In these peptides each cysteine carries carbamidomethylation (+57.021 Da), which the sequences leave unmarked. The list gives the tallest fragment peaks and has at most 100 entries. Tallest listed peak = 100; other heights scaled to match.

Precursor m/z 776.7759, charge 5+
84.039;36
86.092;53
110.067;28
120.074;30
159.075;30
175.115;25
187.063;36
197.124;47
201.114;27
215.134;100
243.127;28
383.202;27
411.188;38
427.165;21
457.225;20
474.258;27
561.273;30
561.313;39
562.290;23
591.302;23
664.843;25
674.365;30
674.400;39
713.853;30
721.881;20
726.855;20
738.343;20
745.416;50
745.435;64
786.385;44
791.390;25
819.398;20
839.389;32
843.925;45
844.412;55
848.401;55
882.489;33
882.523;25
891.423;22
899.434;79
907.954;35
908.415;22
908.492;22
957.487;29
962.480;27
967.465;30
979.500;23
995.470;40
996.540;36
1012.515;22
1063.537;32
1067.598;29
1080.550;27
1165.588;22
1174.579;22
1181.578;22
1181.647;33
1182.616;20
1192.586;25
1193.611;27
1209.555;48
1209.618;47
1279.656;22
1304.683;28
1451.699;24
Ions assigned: 474.26 (y4), 745.42 (y7), 882.49 (y8), 996.54 (y9), 591.30 (y11++), 664.84 (y12++), 786.39 (y14++), 967.47 (y26+++), 1209.56 (b11), 1451.70 (b13), 819.40 (b15++), 979.50 (y9-NH3), 411.19 (b4-H2O), 1181.58 (a11)
Sequences that fit: {"EIGEATEHLTQLEADLTDVQDENFNANHALSGLER": "90%"}
Mods: none | Calculated mass: 3878.8195 Da | Precursor error: +6.1 ppm | Share of listed intensity explained: 21% | Bonds covered: 11 of 34 | Order not fixed by the main ion series: E1-L9, T10-Q11, L12-E13, A14-D15, L16-D21, E22-N23, N25-A26, A29-S31, G32-R35

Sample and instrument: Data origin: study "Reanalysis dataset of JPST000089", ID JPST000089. This one is from Homo sapiens. Sample conditions: strain: TIG-120; material: dermal fibroblast cells. Peptides were produced with trypsin as the protease. Spectrometer: TripleTOF 5600.